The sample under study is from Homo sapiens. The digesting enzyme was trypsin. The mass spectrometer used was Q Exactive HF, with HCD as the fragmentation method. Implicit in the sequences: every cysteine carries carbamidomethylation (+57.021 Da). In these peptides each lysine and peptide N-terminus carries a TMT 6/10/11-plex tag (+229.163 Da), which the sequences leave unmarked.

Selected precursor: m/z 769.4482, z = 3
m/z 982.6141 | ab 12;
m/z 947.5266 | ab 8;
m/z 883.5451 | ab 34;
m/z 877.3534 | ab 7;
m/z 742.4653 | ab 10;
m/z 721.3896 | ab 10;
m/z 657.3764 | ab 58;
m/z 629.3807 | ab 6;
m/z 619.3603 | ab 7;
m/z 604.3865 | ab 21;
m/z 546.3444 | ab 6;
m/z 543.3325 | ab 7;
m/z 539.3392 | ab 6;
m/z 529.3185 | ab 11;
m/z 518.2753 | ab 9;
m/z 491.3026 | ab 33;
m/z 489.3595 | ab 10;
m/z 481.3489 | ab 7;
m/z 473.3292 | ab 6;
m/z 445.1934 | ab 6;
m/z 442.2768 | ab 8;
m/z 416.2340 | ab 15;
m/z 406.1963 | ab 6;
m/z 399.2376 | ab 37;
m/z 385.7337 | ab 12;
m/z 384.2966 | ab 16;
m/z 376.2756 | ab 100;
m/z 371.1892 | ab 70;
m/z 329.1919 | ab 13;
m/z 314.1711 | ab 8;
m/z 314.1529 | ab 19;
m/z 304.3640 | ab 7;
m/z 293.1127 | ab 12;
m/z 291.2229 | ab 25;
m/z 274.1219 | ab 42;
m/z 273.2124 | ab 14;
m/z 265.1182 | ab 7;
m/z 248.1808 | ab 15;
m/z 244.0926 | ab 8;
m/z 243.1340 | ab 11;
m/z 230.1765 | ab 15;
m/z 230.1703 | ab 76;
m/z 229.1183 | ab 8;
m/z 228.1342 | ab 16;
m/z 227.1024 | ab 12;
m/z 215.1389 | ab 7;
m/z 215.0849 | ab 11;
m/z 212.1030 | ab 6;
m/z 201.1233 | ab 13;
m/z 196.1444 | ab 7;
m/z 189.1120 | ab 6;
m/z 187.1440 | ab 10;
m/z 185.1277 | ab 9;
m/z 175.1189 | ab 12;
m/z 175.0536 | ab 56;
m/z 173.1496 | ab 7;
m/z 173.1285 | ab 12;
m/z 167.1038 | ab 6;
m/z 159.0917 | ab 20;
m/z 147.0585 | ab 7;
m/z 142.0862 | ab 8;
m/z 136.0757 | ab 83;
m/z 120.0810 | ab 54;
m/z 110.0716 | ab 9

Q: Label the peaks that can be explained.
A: immonium Y at 136.08 | whole tag at 230.17 | a1+ at 273.21 | y1+ at 376.28 | b2+ at 416.23 | int TIDD at 445.19 | y2+ at 491.30 | b3+ at 529.32 | y3+ at 604.39 | a4+ at 629.38 | b4+ at 657.38 | b6+ at 883.55 | y6+ at 947.53 | b7+ at 982.61

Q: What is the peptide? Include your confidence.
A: ADIQLLVYTIDDLIDK - 0.99

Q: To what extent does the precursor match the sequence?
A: That is an error of +1.8 ppm, since the calculated m/z is 769.4468.

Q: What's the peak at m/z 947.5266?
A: For m/z 947.5266, the assignment is y6+: the last 6 residues (DDLIDK), charge 1+.

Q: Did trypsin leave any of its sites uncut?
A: The peptide contains none.